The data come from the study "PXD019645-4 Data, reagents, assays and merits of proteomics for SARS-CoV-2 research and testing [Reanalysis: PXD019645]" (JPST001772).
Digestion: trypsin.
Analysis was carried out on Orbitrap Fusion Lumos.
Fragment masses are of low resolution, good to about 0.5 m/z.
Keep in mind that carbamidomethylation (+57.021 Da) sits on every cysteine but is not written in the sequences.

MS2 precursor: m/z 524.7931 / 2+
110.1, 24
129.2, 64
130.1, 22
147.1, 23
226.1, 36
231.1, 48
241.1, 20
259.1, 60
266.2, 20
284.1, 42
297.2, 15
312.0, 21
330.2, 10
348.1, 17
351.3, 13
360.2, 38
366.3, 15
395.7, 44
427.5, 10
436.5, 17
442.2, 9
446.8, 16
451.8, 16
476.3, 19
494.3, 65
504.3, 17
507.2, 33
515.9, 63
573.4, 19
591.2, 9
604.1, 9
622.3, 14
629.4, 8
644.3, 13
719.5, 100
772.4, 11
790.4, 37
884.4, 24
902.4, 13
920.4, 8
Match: EEAPKPLHK (very strong, 99%)
Mods: none
Formula: C47H77N13O14
Theoretical neutral mass: 1047.5713 Da
Precursor error: +0.3 ppm
Bond coverage: 6 of 8
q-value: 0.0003
Measured neutral mass: 1047.572 Da
Stretches of unproven order: P6-L7
What each peak is:
110.1 → imm(H)
147.1 → y1
231.1 → a2
241.1 → b2-H2O
259.1 → b2
284.1 → y2
312.0 → b3-H2O or y5²⁺
330.2 → b3
360.2 → y6²⁺
395.7 → y7²⁺
494.3 → y4
515.9 → precursor-H2O²⁺
622.3 → y5
719.5 → y6
790.4 → y7
884.4 → b8-H2O
902.4 → b8